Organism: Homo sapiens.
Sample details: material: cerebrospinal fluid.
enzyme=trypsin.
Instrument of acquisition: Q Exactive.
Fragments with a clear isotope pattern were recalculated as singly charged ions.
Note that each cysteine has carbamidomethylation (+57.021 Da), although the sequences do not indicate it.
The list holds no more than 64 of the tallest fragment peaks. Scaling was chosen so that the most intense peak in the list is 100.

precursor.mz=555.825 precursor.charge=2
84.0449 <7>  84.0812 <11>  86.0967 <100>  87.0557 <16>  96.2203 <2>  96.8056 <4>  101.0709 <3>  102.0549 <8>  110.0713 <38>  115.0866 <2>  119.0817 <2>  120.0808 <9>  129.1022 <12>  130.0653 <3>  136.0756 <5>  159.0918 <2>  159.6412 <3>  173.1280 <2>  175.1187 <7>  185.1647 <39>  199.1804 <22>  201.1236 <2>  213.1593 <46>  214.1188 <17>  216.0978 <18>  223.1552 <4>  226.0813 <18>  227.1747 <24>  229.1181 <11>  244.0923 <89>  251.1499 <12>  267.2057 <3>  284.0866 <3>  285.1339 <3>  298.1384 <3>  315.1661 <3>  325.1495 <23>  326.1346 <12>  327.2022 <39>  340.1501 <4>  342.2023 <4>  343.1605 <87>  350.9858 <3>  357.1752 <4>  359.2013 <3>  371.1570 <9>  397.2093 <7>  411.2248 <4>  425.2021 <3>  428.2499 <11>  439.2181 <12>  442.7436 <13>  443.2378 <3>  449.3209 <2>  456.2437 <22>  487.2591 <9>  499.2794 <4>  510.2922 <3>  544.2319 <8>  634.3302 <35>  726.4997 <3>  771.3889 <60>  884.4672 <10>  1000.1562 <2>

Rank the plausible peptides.
LLLHFQSPR
Confidence: very strong, 99%
Competing matches: none

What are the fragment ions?
84.04  Q-NH3 immonium
86.10  L/I immonium
101.07  Q immonium
110.07  H immonium
120.08  F immonium
175.12  y1
199.18  a2
227.17  b2
359.20  y3
442.74  y7^2
487.26  y4
499.28  y8^2
634.33  y5
771.39  y6
884.47  y7

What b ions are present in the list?
b2.

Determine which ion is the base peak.
m/z 86.0967 is due to L/I immonium, that is, the immonium ion of leucine or isoleucine.